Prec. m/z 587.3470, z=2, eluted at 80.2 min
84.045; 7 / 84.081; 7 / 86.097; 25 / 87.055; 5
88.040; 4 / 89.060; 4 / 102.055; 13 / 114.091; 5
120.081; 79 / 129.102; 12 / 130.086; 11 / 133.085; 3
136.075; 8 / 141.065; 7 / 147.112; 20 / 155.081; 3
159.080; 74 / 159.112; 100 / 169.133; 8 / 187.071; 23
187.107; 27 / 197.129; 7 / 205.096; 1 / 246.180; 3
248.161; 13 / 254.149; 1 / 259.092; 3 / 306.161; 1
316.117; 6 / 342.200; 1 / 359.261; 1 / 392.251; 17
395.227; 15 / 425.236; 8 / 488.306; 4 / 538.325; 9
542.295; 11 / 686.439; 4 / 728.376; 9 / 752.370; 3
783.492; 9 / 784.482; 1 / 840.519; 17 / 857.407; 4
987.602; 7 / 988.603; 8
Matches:
#1 SVFGPVVEIVK, 99%
PTMs: none
Molecular formula: C56H92N12O15
Bonds covered: 8 of 10
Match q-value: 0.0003
Protein: Uncharacterized protein (At2g36885, A0A178VR20)
Protein's organism: Arabidopsis thaliana
Order not shown by the fragments: S1-V2
Annotated peaks: 84.045 (immonium E-H2O), 84.081 (immonium K-NH3), 86.097 (immonium L/I), 102.055 (immonium E), 120.081 (immonium F), 129.102 (y(1)-H2O), 130.086 (y(1)-NH3), 147.112 (y(1)), 155.081 (GP internal), 159.112 (a(2)), 169.133 (PV-CO internal), 187.107 (b(2)), 197.129 (PV internal), 205.096 (FG internal), 246.180 (y(2)), 254.149 (GPV internal), 342.200 (VEI internal), 359.261 (y(3)), 392.251 (y(7)++), 425.236 (PVVE internal), 488.306 (y(4)), 538.325 (PVVEI internal), 686.439 (y(6)), 783.492 (y(7)), 840.519 (y(8))

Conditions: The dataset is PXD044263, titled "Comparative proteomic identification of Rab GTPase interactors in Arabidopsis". Source species: Arabidopsis thaliana. The sample: strain: Col-0; material: roots; treatment: naphthyl acetic acid; dose: 5 µM; time: 3 days after treatment (17 days growth); medium: 0.3x Murashige and Skoog, 1% sucrose, liquid; extract: anti-GFP co-immunoprecipitation of crosslinked microsomes. Protease: trypsin. The instrument used was Q Exactive.